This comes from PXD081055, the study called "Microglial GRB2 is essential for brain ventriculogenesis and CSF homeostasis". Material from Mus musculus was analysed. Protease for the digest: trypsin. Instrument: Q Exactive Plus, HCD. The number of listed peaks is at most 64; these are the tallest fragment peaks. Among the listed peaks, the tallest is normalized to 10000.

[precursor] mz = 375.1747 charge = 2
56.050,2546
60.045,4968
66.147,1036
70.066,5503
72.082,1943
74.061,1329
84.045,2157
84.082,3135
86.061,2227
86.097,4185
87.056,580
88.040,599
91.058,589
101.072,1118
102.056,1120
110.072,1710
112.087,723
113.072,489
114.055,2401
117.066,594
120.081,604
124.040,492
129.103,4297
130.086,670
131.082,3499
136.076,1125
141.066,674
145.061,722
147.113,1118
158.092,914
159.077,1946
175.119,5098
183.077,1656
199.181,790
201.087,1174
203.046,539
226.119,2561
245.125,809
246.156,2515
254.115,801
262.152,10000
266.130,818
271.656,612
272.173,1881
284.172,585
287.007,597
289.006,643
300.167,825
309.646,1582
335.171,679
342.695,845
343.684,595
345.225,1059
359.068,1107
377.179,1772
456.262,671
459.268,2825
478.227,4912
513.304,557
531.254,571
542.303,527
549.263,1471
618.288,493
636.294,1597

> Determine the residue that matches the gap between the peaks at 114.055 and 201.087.
The residue matching the gap of 87.032 is serine (S), residue mass 87.032.

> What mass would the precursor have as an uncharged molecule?
The neutral mass is 748.335 Da, from (m/z − 1.00728) × 2.

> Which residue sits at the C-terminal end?
That is arginine (R).

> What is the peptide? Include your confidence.
[+42.0106]-ASATDSR (0.99)

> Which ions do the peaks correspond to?
imm. S: 60.045
imm. T: 74.061
a1: 86.061
imm. D: 88.040
imm. R-NH3: 112.087
b1: 114.055
y1-NH3: 158.092
y1: 175.119
b2-H2O: 183.077
b2: 201.087
y2-NH3: 245.125
b3-H2O: 254.115
y2: 262.152
y5-H2O^2: 266.130
y6-H2O^2: 309.646
y3: 377.179
y4: 478.227
y5-H2O: 531.254
y5: 549.263
y6-H2O: 618.288
y6: 636.294

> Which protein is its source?
Ras-related protein Rab-3A (Rab3a, P63011), residues 2 to 8.